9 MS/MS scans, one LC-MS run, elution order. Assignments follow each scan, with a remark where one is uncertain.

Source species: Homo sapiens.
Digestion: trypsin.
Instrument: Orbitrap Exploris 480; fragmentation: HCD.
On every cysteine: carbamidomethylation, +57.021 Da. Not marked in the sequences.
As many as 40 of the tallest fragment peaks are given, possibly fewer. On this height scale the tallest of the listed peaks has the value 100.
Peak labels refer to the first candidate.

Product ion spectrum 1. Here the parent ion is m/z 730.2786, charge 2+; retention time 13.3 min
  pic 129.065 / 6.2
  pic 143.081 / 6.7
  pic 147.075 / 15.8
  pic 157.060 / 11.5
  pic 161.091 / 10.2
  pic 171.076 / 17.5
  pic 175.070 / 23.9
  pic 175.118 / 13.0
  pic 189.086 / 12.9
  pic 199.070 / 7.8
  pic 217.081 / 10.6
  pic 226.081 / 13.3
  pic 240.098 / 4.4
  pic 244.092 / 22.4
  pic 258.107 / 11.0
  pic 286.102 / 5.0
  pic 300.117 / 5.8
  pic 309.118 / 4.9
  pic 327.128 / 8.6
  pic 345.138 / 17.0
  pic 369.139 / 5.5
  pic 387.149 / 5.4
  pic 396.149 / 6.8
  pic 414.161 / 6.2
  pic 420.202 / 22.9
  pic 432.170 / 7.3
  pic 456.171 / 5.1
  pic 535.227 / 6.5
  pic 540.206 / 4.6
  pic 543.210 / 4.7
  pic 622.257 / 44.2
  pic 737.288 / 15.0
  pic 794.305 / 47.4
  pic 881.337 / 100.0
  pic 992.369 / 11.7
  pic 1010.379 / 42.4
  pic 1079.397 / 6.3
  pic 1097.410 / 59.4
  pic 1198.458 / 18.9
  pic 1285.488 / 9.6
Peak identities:
175.118,y1
420.202,y3
535.227,y4
622.257,y5
737.288,y6
794.305,y7
881.337,y8
1010.379,y9
1097.410,y10
1198.458,y11
1285.488,y12
175.070,b2
992.369,y9-H2O
1079.397,y10-H2O
540.206,y10-H2O++
157.060,b2-H2O
244.092,b3-H2O
345.138,b4-H2O
432.170,b5-H2O
147.075,a2
161.091,int ST-CO
171.076,int ST-H2O
189.086,int ST
199.070,int SE-H2O
217.081,int SE
Peptide candidates:
- SSSTSESGDSDNMR: firm, 99%
Monoisotopic mass: 1458.5529 Da
Precursor mass error: -7.0 ppm
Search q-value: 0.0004
Organism: Homo sapiens
Precursor neutral mass: 1458.543 Da
Residues the ladder does not order: N12-M13

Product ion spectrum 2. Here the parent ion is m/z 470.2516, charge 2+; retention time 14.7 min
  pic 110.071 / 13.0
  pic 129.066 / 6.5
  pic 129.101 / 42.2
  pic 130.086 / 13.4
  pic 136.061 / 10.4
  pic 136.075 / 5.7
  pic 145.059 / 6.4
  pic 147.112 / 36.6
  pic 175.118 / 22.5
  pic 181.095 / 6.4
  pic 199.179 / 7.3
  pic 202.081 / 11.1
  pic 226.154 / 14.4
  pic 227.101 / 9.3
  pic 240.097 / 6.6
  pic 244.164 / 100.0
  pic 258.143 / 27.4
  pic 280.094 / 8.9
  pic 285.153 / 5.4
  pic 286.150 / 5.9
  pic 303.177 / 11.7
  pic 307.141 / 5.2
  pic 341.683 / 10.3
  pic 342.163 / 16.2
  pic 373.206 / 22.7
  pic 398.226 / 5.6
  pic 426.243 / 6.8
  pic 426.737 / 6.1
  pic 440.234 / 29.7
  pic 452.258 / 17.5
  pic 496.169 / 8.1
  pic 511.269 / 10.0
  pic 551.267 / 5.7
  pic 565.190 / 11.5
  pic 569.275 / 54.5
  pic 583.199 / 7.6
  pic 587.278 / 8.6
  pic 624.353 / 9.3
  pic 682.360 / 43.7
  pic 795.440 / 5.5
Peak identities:
175.118,y1
303.177,y2
440.234,y3
569.275,y4
682.360,y5
341.683,y5++
795.440,y6
398.226,y6++
426.737,y7++
145.059,b2
258.143,b3
286.150,y2-NH3
551.267,y4-H2O
110.071,imm H
Peptide candidates:
- SGLIEHQR: firm, 99%
Monoisotopic mass: 938.4934 Da
Precursor mass error: -5.0 ppm
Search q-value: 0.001
Precursor neutral mass: 938.489 Da
Residues the ladder does not order: none

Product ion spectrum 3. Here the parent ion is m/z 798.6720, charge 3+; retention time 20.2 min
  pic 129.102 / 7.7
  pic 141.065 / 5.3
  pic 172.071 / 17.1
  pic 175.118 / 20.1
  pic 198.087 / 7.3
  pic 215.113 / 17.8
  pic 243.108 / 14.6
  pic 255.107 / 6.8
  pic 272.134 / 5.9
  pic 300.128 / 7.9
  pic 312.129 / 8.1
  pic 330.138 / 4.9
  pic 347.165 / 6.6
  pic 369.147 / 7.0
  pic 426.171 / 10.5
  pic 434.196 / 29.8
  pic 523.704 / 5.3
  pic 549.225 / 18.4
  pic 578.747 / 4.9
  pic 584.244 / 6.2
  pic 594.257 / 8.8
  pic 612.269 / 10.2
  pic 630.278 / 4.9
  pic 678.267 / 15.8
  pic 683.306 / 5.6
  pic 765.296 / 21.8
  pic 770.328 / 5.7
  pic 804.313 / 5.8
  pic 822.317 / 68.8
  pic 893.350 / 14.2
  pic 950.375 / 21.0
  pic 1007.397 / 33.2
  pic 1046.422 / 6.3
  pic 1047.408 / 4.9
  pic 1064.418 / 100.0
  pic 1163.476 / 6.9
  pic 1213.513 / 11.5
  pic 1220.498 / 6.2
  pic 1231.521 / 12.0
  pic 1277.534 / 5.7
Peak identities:
175.118,y1
347.165,y3
434.196,y4
549.225,y5
678.267,y6
765.296,y7
822.317,y8
893.350,y9
950.375,y10
1007.397,y11
1064.418,y12
1163.476,y13
1220.498,y14
1277.534,y15
172.071,b3
243.108,b4
300.128,b5
630.278,b9
1231.521,b18
272.134,y2-H2O
330.138,y3-NH3
804.313,y8-H2O
523.704,y12-H2O++
426.171,b7-H2O
612.269,b9-H2O
1213.513,b18-H2O
215.113,a4
Peptide candidates:
- GGGAGGSSVGTGGGGTGGVGGGAGSEDSGDR: firm, 99%
Monoisotopic mass: 2393.0076 Da
Precursor mass error: -5.6 ppm
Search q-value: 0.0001
Organism: Homo sapiens
Precursor neutral mass: 2392.994 Da
Residues the ladder does not order: G6-V9, G10-T16, G29-D30

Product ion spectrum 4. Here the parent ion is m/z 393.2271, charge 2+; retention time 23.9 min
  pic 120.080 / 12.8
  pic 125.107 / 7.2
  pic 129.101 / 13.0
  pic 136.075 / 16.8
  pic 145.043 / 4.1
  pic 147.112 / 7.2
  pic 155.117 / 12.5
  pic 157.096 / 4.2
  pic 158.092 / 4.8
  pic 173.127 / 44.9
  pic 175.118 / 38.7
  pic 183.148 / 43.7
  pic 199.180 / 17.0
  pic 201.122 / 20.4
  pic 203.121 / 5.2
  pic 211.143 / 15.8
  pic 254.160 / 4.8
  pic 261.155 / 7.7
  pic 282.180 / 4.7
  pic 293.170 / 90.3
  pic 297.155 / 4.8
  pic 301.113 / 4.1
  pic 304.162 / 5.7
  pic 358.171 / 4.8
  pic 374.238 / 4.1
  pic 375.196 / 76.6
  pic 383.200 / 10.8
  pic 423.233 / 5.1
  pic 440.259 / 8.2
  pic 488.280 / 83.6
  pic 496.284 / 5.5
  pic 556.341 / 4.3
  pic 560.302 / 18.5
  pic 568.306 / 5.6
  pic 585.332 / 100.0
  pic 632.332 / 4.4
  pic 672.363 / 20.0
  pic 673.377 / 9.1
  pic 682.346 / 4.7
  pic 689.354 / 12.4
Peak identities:
175.118,y1
304.162,y2
375.196,y3
488.280,y4
585.332,y5
293.170,y5++
672.363,y6
201.122,b2
158.092,y1-NH3
358.171,y3-NH3
568.306,y5-NH3
173.127,a2
183.148,int PL-CO
211.143,int PL
282.180,int PLA
Peptide candidates:
- LSPLAER: tentative, 50%
- LSPIAER: tentative, 50%
The I/L forms fit the peaks equally well.
Precursor neutral mass: 784.440 Da

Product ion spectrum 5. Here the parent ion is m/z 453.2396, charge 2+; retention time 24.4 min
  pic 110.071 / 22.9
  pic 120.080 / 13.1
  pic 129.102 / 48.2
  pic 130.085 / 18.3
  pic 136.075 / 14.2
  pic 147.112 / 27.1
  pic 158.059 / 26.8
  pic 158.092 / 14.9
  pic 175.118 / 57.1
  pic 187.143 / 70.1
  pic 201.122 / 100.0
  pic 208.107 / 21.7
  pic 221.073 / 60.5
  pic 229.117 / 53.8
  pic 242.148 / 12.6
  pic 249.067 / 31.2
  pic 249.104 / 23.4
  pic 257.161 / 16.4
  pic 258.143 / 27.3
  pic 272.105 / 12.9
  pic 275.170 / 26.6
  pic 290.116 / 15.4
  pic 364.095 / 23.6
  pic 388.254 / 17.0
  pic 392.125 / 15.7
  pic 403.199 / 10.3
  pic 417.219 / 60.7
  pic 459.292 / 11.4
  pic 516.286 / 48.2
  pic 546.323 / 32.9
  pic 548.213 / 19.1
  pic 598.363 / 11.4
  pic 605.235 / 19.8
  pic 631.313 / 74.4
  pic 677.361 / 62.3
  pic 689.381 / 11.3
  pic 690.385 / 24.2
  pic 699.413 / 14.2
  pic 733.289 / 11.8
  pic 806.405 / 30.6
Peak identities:
147.112,y1
275.170,y2
388.254,y3
459.292,y4
546.323,y5
677.361,y6
806.405,y7
229.117,b2
631.313,b6
129.102,y1-H2O
130.085,y1-NH3
257.161,y2-H2O
258.143,y2-NH3
201.122,a2
272.105,int MSA-H2O
290.116,int MSA
403.199,int MSAL
Peptide candidates:
- VEMSALQK: firm, 99%
Monoisotopic mass: 904.4688 Da
Precursor mass error: -4.6 ppm
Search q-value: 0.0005
Organism: Homo sapiens
Precursor neutral mass: 904.465 Da
Residues the ladder does not order: none

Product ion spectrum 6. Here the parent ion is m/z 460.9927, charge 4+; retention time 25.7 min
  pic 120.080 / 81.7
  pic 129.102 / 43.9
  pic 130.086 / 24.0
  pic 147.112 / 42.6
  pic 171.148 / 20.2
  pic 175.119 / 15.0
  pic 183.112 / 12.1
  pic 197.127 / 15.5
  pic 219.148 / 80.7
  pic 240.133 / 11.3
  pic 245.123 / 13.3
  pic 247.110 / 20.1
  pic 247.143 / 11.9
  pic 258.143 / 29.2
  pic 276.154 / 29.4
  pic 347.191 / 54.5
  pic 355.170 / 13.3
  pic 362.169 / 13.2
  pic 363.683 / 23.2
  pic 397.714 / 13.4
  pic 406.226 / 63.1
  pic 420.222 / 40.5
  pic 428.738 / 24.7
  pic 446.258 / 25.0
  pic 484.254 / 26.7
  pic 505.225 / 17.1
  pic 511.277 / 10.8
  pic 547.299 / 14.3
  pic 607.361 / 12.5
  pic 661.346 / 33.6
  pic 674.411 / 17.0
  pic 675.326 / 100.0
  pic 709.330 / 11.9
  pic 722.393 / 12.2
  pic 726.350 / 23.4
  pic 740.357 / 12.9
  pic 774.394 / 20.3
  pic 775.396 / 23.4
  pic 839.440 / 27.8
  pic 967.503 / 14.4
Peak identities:
147.112,y1
276.154,y2
347.191,y3
446.258,y4
547.299,y5
661.346,y7
775.396,y8
726.350,b6
363.683,b6++
839.440,b7
420.222,b7++
967.503,b8
484.254,b8++
129.102,y1-H2O
130.086,y1-NH3
258.143,y2-H2O
183.112,b2-NH3
709.330,b6-NH3
355.170,b6-NH3++
774.394,b15-H2O++
Peptide candidates:
- KAHLM[Oxidation]EIQVNGGTVAEK: firm, 99%
Monoisotopic mass: 1839.9513 Da
Precursor mass error: -5.2 ppm
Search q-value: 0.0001
Organism: Homo sapiens
Precursor neutral mass: 1839.942 Da
Residues the ladder does not order: K1-E6

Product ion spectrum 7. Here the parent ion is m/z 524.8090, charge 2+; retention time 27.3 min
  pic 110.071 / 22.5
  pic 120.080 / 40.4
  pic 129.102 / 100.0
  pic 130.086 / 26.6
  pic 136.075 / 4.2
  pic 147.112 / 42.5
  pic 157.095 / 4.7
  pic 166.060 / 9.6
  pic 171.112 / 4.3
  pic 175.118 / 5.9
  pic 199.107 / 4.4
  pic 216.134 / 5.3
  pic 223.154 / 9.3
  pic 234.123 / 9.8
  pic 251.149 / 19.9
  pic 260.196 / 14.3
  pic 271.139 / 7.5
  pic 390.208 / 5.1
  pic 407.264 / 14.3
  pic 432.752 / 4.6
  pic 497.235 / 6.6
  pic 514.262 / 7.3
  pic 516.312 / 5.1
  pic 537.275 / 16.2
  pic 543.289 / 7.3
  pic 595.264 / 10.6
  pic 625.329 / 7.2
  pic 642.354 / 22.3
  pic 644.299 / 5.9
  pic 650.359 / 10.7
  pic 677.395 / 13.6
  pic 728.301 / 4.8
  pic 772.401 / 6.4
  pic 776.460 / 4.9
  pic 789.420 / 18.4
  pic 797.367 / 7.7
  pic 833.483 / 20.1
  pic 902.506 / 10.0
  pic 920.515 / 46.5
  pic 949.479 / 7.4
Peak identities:
147.112,y1
260.196,y2
407.264,y3
677.395,y6
776.460,y7
833.483,y8
920.515,y9
216.134,b2
543.289,b6
642.354,b7
789.420,b8
902.506,b9
129.102,y1-H2O
130.086,y1-NH3
199.107,b2-NH3
625.329,b7-NH3
772.401,b8-NH3
157.095,int GV
271.139,int VGN
120.080,imm F
Peptide candidates:
- KSGVGNVFIK: firm, 99%
Monoisotopic mass: 1047.6077 Da
Precursor mass error: -4.0 ppm
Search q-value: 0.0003
Precursor neutral mass: 1047.603 Da
Residues the ladder does not order: G5-N6

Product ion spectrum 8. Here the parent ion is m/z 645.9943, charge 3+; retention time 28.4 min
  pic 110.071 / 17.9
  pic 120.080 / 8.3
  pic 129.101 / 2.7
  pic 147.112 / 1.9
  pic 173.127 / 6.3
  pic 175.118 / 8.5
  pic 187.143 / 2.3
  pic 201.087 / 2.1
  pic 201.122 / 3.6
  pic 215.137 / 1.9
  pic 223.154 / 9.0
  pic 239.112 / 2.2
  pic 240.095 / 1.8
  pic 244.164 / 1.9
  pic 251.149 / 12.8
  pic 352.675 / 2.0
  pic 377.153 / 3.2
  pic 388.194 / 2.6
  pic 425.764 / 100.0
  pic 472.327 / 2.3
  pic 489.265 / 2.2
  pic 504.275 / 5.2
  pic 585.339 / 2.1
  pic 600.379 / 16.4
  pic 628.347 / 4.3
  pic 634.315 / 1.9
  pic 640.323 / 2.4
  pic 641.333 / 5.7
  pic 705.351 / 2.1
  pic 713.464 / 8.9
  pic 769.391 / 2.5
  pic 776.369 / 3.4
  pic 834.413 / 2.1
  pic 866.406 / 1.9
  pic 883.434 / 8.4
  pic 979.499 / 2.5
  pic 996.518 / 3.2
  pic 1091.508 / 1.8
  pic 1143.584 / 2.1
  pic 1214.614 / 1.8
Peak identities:
175.118,y1
504.275,y4
641.333,y5
769.391,y6
883.434,y7
996.518,y8
1143.584,y9
1214.614,y10
866.406,y7-NH3
979.499,y8-NH3
239.112,b2-H2O
240.095,b2-NH3
377.153,b3-NH3
352.675,b6-H2O++
776.369,b7-NH3
388.194,b7-H2O++
640.323,precursor-NH3+++
110.071,imm H
120.080,imm F
Peptide candidates:
- QQHLSQAFINQHTVER: firm, 99%
Monoisotopic mass: 1934.9711 Da
Precursor mass error: -5.2 ppm
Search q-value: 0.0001
Organism: Homo sapiens
Precursor neutral mass: 1934.961 Da
Residues the ladder does not order: Q1-Q6, T13-E15

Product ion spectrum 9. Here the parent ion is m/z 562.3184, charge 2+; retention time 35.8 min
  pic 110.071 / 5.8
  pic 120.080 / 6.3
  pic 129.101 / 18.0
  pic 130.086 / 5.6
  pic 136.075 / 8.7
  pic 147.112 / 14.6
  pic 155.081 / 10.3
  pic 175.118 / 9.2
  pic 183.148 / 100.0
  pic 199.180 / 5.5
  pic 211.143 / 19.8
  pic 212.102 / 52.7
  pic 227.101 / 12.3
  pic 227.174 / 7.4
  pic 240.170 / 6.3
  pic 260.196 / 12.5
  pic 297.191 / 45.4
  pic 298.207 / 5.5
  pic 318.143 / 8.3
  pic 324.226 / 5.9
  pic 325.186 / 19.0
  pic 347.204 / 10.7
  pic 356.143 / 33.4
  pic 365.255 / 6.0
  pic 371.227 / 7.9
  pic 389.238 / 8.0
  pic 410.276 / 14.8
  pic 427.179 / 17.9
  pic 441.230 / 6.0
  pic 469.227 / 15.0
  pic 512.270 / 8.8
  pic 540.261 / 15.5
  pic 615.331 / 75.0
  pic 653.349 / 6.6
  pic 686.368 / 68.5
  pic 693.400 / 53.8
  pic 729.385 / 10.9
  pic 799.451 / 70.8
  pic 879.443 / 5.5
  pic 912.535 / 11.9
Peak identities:
147.112,y1
260.196,y2
389.238,y3
615.331,y5
686.368,y6
799.451,y7
912.535,y8
212.102,b3
325.186,b4
129.101,y1-H2O
130.086,y1-NH3
371.227,y3-H2O
297.191,a4
155.081,int GP
183.148,int PI-CO
199.180,int IL-CO
211.143,int PI
227.101,int PE
227.174,int IL
324.226,int PIL
356.143,int PEE
427.179,int APEE
469.227,int PEEI
Peptide candidates:
- GGPILAPEEIK: firm, 99%
Monoisotopic mass: 1122.6285 Da
Precursor mass error: -5.5 ppm
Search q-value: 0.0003
Organism: Homo sapiens
Precursor neutral mass: 1122.622 Da
Residues the ladder does not order: G1-P3, P7-E8